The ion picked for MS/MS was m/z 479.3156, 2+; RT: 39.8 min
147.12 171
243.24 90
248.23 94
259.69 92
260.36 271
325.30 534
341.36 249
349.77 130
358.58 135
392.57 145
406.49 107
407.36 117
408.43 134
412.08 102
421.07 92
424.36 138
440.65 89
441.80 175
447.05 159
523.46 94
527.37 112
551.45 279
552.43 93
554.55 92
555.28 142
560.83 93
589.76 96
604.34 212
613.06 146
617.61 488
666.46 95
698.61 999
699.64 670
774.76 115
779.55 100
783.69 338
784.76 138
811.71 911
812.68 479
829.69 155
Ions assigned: y1 147.12, y2 260.36, y3 407.36, y5 617.61, b3 341.36, b5 551.45, b6 698.61, b7 811.71, a5 523.46, b5+i 552.43, b7+i 812.68
Leading candidate: AIRPLFLK - 90%
Mods: none; Elemental formula: C47H80N12O9; Calculated monoisotopic mass: 956.6171 Da; Bond coverage: 4 of 7; Protein: Receptor expression-enhancing protein 6 (REEP6, A0A8D0W8W5); Residues: 139-146; Taxon: Sus scrofa; Order not shown by the fragments: A1-R3, P4-L5

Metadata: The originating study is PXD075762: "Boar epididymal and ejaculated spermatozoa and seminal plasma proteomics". Biological source: Sus scrofa domesticus. The study characterises the proteomes of boar epididymal spermatozoa, ejaculated spermatozoa and seminal plasma to identify seminal plasma proteins bound to ejaculated sperm. Pooled samples from several boars were separated by SDS-PAGE into 20 gel bands each, and each band was analysed by nanoLC-MS/MS, in technical triplicate for the sperm samples. The peptides come from proteins digested with trypsin. Precursors were fragmented using CID; instrument: LTQ Orbitrap Velos. Fragment masses are of low resolution, good to about 0.5 m/z.